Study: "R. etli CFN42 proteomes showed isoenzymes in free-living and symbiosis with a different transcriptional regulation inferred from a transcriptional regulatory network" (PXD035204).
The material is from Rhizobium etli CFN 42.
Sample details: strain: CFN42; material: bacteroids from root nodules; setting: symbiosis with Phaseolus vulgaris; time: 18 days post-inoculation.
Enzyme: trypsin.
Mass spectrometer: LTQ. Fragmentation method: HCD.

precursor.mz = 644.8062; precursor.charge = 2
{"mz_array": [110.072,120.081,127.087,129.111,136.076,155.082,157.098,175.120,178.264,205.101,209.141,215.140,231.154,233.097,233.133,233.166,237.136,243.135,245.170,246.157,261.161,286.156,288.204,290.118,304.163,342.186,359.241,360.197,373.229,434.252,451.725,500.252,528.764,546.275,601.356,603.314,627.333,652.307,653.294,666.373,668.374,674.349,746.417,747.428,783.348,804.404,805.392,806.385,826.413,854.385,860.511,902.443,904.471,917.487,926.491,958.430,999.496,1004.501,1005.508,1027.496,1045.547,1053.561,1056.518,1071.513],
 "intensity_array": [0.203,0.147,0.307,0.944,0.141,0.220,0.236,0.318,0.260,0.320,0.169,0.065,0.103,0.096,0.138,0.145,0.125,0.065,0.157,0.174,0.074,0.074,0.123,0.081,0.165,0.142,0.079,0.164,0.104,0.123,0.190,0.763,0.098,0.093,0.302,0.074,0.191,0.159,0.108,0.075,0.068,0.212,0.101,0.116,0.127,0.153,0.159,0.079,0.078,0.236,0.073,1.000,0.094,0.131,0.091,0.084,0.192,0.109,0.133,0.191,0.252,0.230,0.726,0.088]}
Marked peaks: 175.120 is y1, 205.101 is a2, 233.097 is b2, 288.204 is y2, 290.118 is b3, 359.241 is y3, 451.725 is y8^2+, 500.252 is y9^2+, 528.764 is y10^2+, 603.314 is y5, 674.349 is y6, 805.392 is y7, 902.443 is y8, 999.496 is y9, 1056.518 is y10
Rank 1: TMGPPMAEDALR (0.99)
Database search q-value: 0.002
Protein match: Protein FixA (RHE_PD00224, Q8KIN8)
Protein positions: 60-71
Organism: Rhizobium etli
Termini: one end was not made by the enzyme